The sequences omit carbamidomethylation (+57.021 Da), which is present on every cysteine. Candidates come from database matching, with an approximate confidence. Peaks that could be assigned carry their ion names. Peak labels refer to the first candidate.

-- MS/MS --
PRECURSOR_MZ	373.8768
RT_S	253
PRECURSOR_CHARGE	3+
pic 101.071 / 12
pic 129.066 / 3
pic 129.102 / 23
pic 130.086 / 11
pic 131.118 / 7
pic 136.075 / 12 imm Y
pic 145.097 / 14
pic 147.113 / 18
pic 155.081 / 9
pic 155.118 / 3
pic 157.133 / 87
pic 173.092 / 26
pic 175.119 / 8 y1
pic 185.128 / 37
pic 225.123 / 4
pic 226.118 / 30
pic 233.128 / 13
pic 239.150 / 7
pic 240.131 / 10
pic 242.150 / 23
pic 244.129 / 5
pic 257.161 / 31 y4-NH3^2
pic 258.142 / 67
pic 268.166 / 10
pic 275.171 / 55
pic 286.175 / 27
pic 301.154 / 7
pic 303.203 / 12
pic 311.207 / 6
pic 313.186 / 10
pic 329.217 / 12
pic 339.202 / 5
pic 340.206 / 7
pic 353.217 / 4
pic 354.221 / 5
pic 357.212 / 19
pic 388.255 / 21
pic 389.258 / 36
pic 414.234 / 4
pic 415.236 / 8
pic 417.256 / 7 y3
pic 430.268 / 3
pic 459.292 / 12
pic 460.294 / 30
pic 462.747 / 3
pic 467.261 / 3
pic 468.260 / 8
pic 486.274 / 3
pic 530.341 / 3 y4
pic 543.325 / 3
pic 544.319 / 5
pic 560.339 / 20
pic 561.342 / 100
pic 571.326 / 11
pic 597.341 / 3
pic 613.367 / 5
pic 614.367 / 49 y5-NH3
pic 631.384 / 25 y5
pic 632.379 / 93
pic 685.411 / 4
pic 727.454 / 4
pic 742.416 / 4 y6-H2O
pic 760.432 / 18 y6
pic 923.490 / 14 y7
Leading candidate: VPYETLNKR, probable, 95%
Modifications: none | Formula: C50H82N14O15 | Precursor mass error: +0.1 ppm | Share of listed intensity explained: 15% | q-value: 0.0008 | Neutral mass: 1118.609 Da | Order not shown by the fragments: V1-P2, N7-K8

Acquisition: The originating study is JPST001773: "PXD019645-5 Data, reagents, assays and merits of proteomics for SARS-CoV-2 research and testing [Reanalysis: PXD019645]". Enzyme: trypsin. Analysis was carried out on Orbitrap Fusion Lumos.